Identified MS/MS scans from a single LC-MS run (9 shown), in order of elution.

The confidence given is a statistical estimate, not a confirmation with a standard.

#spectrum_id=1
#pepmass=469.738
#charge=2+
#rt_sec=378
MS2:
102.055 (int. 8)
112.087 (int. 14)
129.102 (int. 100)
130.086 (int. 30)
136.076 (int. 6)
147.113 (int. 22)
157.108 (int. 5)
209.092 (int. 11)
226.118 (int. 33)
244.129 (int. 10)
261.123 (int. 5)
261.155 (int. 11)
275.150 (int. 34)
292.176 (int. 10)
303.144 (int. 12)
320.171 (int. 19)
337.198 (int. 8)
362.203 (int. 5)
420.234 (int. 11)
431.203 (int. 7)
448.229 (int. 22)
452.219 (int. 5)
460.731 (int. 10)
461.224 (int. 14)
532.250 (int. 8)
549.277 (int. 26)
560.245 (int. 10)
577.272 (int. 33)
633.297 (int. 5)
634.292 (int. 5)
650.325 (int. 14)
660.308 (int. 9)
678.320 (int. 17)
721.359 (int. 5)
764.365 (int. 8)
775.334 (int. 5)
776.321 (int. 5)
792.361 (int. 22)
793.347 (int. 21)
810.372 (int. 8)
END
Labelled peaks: [(102.055, "immonium E"), (112.087, "immonium R-NH3"), (129.102, "y1-H2O"), (130.086, "y1-NH3"), (136.076, "immonium Y"), (147.113, "y1"), (244.129, "y2-NH3"), (261.155, "y2"), (292.176, "a2"), (303.144, "b2-NH3"), (320.171, "b2"), (362.203, "y3"), (420.234, "a3"), (431.203, "b3-NH3"), (448.229, "b3"), (460.731, "parent-H2O++"), (461.224, "parent-NH3++"), (549.277, "a4"), (560.245, "b4-NH3"), (577.272, "b4"), (650.325, "a5"), (660.308, "b5-H2O"), (678.320, "b5"), (764.365, "a6"), (775.334, "b6-NH3"), (792.361, "b6")]
Ranked matches:
1. RYQETNK - 99%
PTMs: none
Backbone bonds with an ion: 5 of 6
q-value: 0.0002

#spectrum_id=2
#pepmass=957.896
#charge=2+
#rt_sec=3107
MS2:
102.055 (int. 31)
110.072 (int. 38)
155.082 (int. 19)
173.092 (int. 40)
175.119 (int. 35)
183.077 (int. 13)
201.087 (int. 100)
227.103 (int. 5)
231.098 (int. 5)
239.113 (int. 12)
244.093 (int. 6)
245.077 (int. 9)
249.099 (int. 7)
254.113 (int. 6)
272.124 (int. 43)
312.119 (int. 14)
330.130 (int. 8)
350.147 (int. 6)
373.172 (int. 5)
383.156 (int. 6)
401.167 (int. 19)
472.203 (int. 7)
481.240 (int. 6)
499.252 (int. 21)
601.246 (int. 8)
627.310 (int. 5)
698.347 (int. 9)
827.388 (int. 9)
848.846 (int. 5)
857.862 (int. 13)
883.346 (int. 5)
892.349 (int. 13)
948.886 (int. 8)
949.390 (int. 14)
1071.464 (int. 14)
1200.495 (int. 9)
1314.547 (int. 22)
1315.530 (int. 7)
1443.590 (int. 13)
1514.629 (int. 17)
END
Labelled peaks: [(102.055, "immonium E"), (110.072, "immonium H"), (173.092, "a2"), (183.077, "b2-H2O"), (201.087, "b2"), (231.098, "internal TE"), (239.113, "internal HT"), (244.093, "internal EN"), (245.077, "internal ED"), (254.113, "b3-H2O"), (272.124, "b3"), (312.119, "internal EAE-H2O"), (330.130, "internal EAE"), (373.172, "a4"), (383.156, "b4-H2O"), (401.167, "b4"), (472.203, "b5"), (481.240, "y4-H2O"), (499.252, "y4"), (601.246, "b6"), (627.310, "y5"), (698.347, "y6"), (827.388, "y7"), (848.846, "y15-H2O++"), (857.862, "y15++"), (883.346, "b16-H2O++"), (892.349, "b16++"), (948.886, "parent-H2O++"), (949.390, "parent-NH3++"), (1071.464, "y9"), (1200.495, "y10"), (1314.547, "y11"), (1443.590, "y12"), (1514.629, "y13")]
Ranked matches:
1. AEAEAENEDEEAQHTEL - 99%
PTMs: none
Backbone bonds with an ion: 12 of 16
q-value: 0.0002

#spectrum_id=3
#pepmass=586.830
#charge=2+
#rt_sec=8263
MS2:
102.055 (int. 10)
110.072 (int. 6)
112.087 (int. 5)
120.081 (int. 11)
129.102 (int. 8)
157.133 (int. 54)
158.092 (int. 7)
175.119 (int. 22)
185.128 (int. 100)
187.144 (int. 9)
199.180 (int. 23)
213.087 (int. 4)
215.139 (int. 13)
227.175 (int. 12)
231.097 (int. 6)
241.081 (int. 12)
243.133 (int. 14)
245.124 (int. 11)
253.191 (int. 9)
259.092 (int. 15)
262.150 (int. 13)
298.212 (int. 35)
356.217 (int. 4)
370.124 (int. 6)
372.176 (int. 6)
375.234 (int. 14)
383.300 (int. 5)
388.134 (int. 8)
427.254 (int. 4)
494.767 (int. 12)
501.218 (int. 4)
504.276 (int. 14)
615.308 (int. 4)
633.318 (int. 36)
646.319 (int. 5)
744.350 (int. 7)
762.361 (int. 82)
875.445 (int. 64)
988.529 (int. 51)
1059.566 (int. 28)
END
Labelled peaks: [(102.055, "immonium E"), (112.087, "immonium R-NH3"), (157.133, "a2"), (158.092, "y1-NH3"), (175.119, "y1"), (185.128, "b2"), (199.180, "internal LL-CO"), (215.139, "internal LE-CO"), (227.175, "internal LL"), (231.097, "internal EE-CO"), (241.081, "internal EE-H2O"), (243.133, "internal LE"), (245.124, "y2-NH3"), (259.092, "internal EE"), (262.150, "y2"), (298.212, "b3"), (356.217, "internal LLE"), (370.124, "internal EEE-H2O"), (372.176, "internal LEE"), (375.234, "y3"), (388.134, "internal EEE"), (427.254, "internal ALLE"), (494.767, "y8++"), (501.218, "internal LEEE"), (504.276, "y4"), (615.308, "y5-H2O"), (633.318, "y5"), (744.350, "y6-H2O"), (762.361, "y6"), (875.445, "y7"), (988.529, "y8"), (1059.566, "y9")]
Ranked matches:
1. IALLEEEISR - 99%
PTMs: none
Backbone bonds with an ion: 9 of 9
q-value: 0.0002

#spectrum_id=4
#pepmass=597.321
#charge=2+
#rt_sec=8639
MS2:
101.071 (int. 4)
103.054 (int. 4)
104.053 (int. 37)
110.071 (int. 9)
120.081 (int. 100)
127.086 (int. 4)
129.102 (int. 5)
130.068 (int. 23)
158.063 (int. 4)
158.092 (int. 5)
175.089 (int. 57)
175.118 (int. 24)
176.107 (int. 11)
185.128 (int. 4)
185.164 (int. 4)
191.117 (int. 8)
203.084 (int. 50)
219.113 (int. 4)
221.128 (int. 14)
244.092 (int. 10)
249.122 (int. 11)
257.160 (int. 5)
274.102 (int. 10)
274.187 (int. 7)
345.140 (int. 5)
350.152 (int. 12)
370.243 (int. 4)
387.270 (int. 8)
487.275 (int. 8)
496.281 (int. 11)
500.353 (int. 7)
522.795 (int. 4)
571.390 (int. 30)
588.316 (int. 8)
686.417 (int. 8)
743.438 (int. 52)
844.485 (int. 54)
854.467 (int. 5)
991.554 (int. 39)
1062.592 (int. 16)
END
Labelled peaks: [(104.053, "immonium M"), (120.081, "immonium F"), (158.092, "y1-NH3"), (175.089, "a2"), (175.118, "y1"), (185.128, "internal AL"), (191.117, "internal AF-CO"), (203.084, "b2"), (219.113, "internal AF"), (221.128, "internal FT-CO"), (244.092, "internal GDA"), (249.122, "internal FT"), (257.160, "y2-NH3"), (274.102, "internal TGD"), (274.187, "y2"), (345.140, "internal TGDA"), (350.152, "b3"), (370.243, "y3-NH3"), (387.270, "y3"), (487.275, "y9-H2O++"), (496.281, "y9++"), (500.353, "y4"), (522.795, "y10-H2O++"), (571.390, "y5"), (588.316, "parent-H2O++"), (686.417, "y6"), (743.438, "y7"), (844.485, "y8"), (991.554, "y9"), (1062.592, "y10")]
Ranked matches:
1. MAFTGDALLVR - 99%
PTMs: none
Backbone bonds with an ion: 10 of 10
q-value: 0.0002

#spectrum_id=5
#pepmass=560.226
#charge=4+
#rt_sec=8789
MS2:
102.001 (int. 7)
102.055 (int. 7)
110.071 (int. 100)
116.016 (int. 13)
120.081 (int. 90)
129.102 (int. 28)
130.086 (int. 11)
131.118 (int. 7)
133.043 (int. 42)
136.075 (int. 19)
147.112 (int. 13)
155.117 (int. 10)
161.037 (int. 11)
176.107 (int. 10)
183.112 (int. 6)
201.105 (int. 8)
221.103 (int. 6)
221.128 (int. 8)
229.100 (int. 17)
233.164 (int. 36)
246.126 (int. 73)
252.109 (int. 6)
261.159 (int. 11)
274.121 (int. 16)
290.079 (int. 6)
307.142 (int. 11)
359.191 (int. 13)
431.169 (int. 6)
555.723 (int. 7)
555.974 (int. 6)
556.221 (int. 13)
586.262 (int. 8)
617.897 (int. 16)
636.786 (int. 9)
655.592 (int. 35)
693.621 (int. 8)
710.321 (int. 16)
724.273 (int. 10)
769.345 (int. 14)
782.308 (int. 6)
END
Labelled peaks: [(102.055, "immonium E"), (110.071, "immonium H"), (129.102, "y1-H2O"), (130.086, "y1-NH3"), (133.043, "a1"), (136.075, "immonium Y"), (147.112, "y1"), (246.126, "a2"), (252.109, "internal HN"), (274.121, "b2"), (290.079, "internal C[+57.0215]E"), (307.142, "y2"), (431.169, "y6++"), (555.723, "parent-H2O++++"), (555.974, "parent-H2O++++ isotope"), (556.221, "parent-H2O++++ 2nd isotope"), (617.897, "y14+++"), (655.592, "y15+++"), (724.273, "y5")]
Ranked matches:
1. C[+57.0215]LLC[+57.0215]EHNTEGYHC[+57.0215]EQC[+57.0215]K - 90%
PTMs: carbamidomethylation on C1, carbamidomethylation on C4, carbamidomethylation on C13 and carbamidomethylation on C16
Backbone bonds with an ion: 6 of 16
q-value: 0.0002

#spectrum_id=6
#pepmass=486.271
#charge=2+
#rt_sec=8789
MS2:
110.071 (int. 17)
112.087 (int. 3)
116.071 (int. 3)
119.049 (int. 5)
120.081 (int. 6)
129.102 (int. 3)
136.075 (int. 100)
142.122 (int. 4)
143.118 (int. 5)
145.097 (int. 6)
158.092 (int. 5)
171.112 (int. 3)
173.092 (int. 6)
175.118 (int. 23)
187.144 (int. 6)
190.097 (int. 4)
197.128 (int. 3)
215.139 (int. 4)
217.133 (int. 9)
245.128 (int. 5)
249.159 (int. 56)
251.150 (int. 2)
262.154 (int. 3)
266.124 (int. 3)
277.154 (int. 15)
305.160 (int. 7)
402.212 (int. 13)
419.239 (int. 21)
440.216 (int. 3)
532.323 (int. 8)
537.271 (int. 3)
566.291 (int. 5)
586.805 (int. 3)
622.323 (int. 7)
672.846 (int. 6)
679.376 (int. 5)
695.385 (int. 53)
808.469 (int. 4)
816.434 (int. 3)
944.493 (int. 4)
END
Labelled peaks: [(112.087, "immonium R-NH3"), (120.081, "immonium F"), (136.075, "immonium Y"), (158.092, "y1-NH3"), (175.118, "y1"), (217.133, "internal PF-CO"), (245.128, "internal PF"), (249.159, "a2"), (277.154, "b2"), (305.160, "y2-NH3"), (402.212, "y3-NH3"), (419.239, "y3"), (440.216, "b3"), (532.323, "y4"), (695.385, "y5"), (808.469, "y6")]
Ranked matches:
1. YIYIPFR - 99%
PTMs: none
Backbone bonds with an ion: 5 of 6
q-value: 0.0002
Likely interfering peptide: ITAVEGAHLLYDR, 3+, precursor 486.60. Ions: b2 215.139, y4 566.291, y5 679.376, y6 816.434, y8 944.493

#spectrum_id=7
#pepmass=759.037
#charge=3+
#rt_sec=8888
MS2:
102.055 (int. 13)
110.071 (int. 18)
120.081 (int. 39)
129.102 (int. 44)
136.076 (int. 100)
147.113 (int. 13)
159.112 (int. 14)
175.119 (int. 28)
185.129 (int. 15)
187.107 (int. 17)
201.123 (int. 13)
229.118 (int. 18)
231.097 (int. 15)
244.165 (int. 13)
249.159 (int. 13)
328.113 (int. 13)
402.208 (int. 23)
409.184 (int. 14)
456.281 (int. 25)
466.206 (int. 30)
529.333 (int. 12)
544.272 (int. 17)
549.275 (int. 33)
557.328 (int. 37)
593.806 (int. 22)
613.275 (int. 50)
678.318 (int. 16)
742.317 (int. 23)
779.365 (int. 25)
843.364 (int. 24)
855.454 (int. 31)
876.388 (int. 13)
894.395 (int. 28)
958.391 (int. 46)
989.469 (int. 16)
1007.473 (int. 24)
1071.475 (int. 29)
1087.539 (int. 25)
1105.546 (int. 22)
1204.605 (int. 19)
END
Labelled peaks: [(102.055, "immonium E"), (120.081, "immonium F"), (136.076, "immonium Y"), (159.112, "internal SV-CO"), (175.119, "y1"), (187.107, "internal SV"), (201.123, "internal VT"), (229.118, "internal ID"), (231.097, "internal TE"), (402.208, "y4-CH4SO"), (409.184, "y3"), (456.281, "b4"), (466.206, "y4"), (529.333, "a5"), (544.272, "b10-H2O++"), (549.275, "y5-CH4SO"), (557.328, "b5"), (593.806, "b11-H2O++"), (613.275, "y5"), (678.318, "y6-CH4SO"), (742.317, "y6"), (779.365, "y7-CH4SO"), (843.364, "y7"), (855.454, "b8"), (894.395, "y8-CH4SO"), (958.391, "y8"), (1007.473, "y9-CH4SO"), (1071.475, "y9"), (1087.539, "b10-H2O"), (1105.546, "b10")]
Ranked matches:
1. KIDVTPSNYSVLDTEFGSM[+15.9949]R - 99%
PTMs: oxidation on M19
Backbone bonds with an ion: 12 of 19
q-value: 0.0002

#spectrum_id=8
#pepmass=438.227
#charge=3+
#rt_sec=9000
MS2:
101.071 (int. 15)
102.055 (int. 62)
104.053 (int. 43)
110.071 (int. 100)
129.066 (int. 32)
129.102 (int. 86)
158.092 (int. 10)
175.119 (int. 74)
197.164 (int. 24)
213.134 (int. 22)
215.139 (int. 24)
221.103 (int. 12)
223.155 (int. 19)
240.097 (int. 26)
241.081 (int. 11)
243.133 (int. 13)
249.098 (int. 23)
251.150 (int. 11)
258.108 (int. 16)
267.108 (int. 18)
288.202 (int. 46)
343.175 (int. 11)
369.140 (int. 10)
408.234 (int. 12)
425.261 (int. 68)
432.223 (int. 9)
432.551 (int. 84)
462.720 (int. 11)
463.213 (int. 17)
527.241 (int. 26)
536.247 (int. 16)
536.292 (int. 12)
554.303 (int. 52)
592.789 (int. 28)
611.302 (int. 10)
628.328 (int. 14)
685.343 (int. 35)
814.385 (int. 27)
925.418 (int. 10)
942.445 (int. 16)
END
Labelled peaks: [(101.071, "immonium Q"), (102.055, "immonium E"), (104.053, "immonium M"), (110.071, "immonium H"), (158.092, "y1-NH3"), (175.119, "y1"), (213.134, "y3++"), (215.139, "internal LE-CO"), (223.155, "internal HI-CO"), (240.097, "internal EQ-H2O"), (243.133, "internal LE"), (249.098, "internal EH-H2O"), (251.150, "internal HI"), (258.108, "internal EQ"), (267.108, "internal EH"), (288.202, "y2"), (343.175, "y5++"), (408.234, "y3-NH3"), (425.261, "y3"), (432.223, "parent-H2O+++"), (432.551, "parent-NH3+++"), (462.720, "y7-H2O++"), (463.213, "y7-NH3++"), (527.241, "y8-H2O++"), (536.247, "y8++"), (536.292, "y4-H2O"), (554.303, "y4"), (592.789, "y9++"), (611.302, "b5-NH3"), (628.328, "b5"), (685.343, "y5"), (814.385, "y6"), (925.418, "y7-NH3"), (942.445, "y7")]
Ranked matches:
1. KLEQEMEHIR - 99%
PTMs: none
Backbone bonds with an ion: 9 of 9
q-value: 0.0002

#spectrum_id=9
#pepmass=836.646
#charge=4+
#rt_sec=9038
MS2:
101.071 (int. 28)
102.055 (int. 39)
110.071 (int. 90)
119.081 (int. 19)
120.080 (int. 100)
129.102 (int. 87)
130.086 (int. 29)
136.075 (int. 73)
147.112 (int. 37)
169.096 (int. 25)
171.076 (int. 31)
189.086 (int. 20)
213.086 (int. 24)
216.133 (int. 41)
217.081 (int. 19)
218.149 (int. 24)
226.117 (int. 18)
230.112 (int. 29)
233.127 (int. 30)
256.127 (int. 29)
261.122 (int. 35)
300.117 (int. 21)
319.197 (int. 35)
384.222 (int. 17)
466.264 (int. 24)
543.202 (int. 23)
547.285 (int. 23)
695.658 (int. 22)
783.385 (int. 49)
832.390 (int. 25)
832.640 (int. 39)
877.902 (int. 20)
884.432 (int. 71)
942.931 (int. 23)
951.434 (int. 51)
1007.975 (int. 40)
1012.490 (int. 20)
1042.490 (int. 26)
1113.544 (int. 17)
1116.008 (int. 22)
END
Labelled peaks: [(101.071, "immonium Q"), (102.055, "immonium E"), (110.071, "immonium H"), (120.080, "immonium F"), (129.102, "y1-H2O"), (130.086, "y1-NH3"), (136.075, "immonium Y"), (147.112, "y1"), (169.096, "internal PA"), (171.076, "internal TS-H2O"), (189.086, "internal TS"), (216.133, "internal SK"), (217.081, "internal SE"), (218.149, "y2"), (226.117, "internal PQ"), (230.112, "internal TQ"), (233.127, "a2"), (256.127, "internal PAS"), (261.122, "b2"), (319.197, "y3"), (384.222, "internal PASK"), (466.264, "y4"), (543.202, "internal PQDSD"), (547.285, "b5"), (783.385, "y7"), (832.390, "parent-NH3++++"), (832.640, "parent-NH3++++ isotope"), (877.902, "b17++"), (884.432, "y8"), (951.434, "b18++"), (1007.975, "b19++"), (1012.490, "y9"), (1042.490, "b20-H2O++"), (1113.544, "y10"), (1116.008, "b21++")]
Ranked matches:
1. YPASKPQDSDVLHGDGSFISETQTSTEFTAK - 90%
PTMs: none
Backbone bonds with an ion: 13 of 30
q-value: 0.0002

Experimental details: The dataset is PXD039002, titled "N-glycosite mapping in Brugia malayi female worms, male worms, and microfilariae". This sample is of Brugia malayi origin. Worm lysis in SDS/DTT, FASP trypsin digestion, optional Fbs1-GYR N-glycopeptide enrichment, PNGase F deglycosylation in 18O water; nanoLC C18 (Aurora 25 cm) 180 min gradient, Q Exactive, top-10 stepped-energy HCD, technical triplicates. Experimental condition: material: whole worms; time: adult male; treatment: PNGase F deglycosylation in 18O water; extract: total tryptic peptides (no enrichment). Digestion enzyme: trypsin. Instrument of acquisition: Q Exactive.